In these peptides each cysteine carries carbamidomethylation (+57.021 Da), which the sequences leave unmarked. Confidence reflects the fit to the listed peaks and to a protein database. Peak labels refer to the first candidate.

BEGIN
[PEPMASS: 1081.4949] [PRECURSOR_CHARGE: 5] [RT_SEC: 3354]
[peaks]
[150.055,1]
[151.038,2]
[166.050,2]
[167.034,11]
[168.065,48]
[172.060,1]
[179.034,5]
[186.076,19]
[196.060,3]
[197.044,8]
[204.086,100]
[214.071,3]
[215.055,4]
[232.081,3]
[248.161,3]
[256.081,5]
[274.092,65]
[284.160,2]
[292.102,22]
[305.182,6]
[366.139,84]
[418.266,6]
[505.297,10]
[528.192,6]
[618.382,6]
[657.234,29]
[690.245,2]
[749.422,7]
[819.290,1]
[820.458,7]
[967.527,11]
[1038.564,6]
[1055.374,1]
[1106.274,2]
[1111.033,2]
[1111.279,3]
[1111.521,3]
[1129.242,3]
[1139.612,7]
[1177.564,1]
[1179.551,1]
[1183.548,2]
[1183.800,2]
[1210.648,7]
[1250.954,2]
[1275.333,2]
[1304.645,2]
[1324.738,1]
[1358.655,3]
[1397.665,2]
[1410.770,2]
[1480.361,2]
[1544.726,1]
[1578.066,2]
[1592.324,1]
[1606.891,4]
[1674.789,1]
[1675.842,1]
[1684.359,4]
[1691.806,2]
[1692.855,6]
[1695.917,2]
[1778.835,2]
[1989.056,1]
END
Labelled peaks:
* 248.161 = y2
* 305.182 = y3
* 418.266 = y4
* 505.297 = y5
* 618.382 = y6
* 749.422 = y7
* 820.458 = y8
* 967.527 = y9
* 1038.564 = y10
* 1139.612 = y11
* 1210.648 = y12
* 1410.770 = y14
* 1606.891 = y16
* 1177.564 = b11-NH3
* 168.065 = ox HexNAc-2H2O
* 186.076 = ox HexNAc-H2O
* 204.086 = ox HexNAc
* 274.092 = ox NeuAc-H2O
* 292.102 = ox NeuAc
* 366.139 = ox HexHexNAc
* 528.192 = ox Hex2HexNAc
* 657.234 = ox HexHexNAcNeuAc
* 1304.645 = Y4+++
* 1358.655 = Y5+++
* 1692.855 = Y1++
* 284.160 = internal SPV
Best match: QLAHQSNSTNIFFSPVSIATAFAMLSLGTK carrying about 2222 Da of N-glycan of unsettled composition (prob. 0.90)

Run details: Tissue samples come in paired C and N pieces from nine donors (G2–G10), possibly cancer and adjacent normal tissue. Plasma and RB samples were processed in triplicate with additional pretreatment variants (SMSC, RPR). Sample details: material: plasma. Protease for the digest: trypsin. The method of fragmentation was HCD.